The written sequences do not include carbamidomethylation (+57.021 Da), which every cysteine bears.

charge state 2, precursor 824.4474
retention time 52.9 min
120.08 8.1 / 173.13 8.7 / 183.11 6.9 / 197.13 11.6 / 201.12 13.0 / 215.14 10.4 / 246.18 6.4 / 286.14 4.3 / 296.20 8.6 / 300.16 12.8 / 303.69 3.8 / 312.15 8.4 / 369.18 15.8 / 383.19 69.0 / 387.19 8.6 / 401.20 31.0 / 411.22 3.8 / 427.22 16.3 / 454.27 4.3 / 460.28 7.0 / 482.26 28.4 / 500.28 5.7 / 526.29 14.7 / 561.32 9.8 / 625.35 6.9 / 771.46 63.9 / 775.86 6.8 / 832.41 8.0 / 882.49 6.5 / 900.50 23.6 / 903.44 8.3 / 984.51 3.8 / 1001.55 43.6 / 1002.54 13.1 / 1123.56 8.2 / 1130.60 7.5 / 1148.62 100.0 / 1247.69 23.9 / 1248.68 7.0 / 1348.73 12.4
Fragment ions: {"imm(F)": 120.08, "int(TV-CO)": 173.13, "int(TV-H2O)": 183.11, "int(IT-H2O)": 197.13, "int(TV)": 201.12, "int(IT)": 215.14, "y2": 246.18, "b3": 300.16, "b4-H2O": 383.19, "b4": 401.20, "int(PLTD)": 427.22, "y4": 460.28, "b5-H2O": 482.26, "int(PLTDV)": 526.29, "y5": 561.32, "y7": 771.46, "y8-H2O": 882.49, "y8": 900.50, "y9": 1001.55, "y10-H2O": 1130.60, "y10": 1148.62, "y11": 1247.69, "y12": 1348.73}
Proposed sequence: ADITVFTEPLTDVVK
Certainty: 0.99
Lower-ranked matches: -
Calculated mass: 1646.8767 Da
Error: +2.1 ppm
Matched intensity: 81%
Source protein: Phosphoglycerate dehydrogenase (RAM_13840, A0A9R0NV95)
Location: 24-38
Species: Amycolatopsis mediterranei

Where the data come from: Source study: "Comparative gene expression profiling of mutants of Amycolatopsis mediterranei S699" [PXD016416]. The sample analysed here came from Amycolatopsis mediterranei S699. Sample conditions: material: cells. Digest: trypsin. Instrument used: Q Exactive.